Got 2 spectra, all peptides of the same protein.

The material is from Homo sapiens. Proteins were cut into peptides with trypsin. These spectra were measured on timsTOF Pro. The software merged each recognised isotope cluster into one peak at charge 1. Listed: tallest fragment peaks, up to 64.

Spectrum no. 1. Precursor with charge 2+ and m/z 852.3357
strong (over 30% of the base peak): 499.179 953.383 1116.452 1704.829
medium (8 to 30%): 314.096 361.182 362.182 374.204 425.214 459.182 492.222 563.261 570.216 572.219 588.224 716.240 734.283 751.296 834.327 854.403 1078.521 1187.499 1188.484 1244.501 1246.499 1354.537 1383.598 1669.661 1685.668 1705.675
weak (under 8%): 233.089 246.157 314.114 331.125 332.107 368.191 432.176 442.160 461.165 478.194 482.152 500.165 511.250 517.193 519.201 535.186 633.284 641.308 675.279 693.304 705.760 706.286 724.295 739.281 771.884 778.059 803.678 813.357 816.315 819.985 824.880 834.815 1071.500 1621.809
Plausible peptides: {"ESDQGAYTC(+57.02)EAMN(+0.98)AR": "high"}
Labelled peaks: y2+ (246.157); b3-H2O+ (314.096); SDQ internal (331.125); b3+ (332.107); y3+ (361.182); b4-H2O+ (442.160); y4+ (492.222); b5-H2O+ (499.179); b5-NH3+ (500.165); b5+ (517.193); y5+ (563.261); b6-H2O+ (570.216); b6+ (588.224); y6-NH3+ (675.279); b7+ (751.296); b8-H2O+ (834.327); y8+ (953.383); y9+ (1116.452); y10+ (1187.499); y11+ (1244.501); y12-H2O+ (1354.537)

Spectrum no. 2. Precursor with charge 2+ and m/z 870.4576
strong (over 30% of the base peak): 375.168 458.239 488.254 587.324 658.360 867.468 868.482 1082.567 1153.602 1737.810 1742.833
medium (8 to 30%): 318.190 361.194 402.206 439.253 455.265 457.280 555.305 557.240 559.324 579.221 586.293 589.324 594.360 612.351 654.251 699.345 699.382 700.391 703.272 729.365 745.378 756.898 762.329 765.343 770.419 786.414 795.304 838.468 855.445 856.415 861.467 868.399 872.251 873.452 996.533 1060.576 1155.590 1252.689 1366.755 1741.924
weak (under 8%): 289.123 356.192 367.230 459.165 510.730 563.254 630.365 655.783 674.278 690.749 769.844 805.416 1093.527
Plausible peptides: {"NIM(+15.99)LVASQPALQGPER": "high"}
Labelled peaks: b3+ (375.168); y4+ (458.239); b4+ (488.254); y5+ (586.293); b5+ (587.324); b6-CH4SO+ (594.360); a6+ (630.365); b6+ (658.360); y6+ (699.382); y14++ (756.898); y7+ (770.419); b8-H2O+ (855.445); b8-NH3+ (856.415); parent-H2O++ (861.467); y8+ (867.468); b8+ (873.452); y10+ (1082.567); y11+ (1153.602); y12+ (1252.689)

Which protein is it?
Basement membrane-specific heparan sulfate proteoglycan core protein (HSPG2, P98160).